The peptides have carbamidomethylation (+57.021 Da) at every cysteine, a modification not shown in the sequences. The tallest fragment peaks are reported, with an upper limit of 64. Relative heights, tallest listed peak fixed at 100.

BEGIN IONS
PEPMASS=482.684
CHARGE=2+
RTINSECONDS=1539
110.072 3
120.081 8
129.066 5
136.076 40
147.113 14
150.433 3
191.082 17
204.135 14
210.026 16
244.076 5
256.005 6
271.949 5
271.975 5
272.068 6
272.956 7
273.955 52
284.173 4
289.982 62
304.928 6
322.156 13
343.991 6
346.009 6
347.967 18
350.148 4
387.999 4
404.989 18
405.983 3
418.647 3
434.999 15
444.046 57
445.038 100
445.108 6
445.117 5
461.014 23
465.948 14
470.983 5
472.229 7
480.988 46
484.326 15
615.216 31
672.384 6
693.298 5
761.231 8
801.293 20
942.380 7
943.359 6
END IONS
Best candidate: YWCNDGK + a sodium ion in place of a proton (+21.982 Da) (site open) (prob. 90%)
From protein: Lysozyme C (LYZ, P61626)
Annotated peaks:
* 147.113 = y1 +K
* 204.135 = y2 +G
* 615.216 = y5 +CND(+21.98)
* 801.293 = y6 +W
* 350.148 = b2 +YW
* 761.231 = b5 +CND(+21.98)
* 322.156 = a2
* 136.076 = immonium Y

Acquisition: The biological source of the sample is Homo sapiens. Sample conditions: material: tracheal aspirate; clinical group: intubated premature infant with lung injury. Protease for the digest: trypsin. MS instrument: Q Exactive | fragmentation: HCD.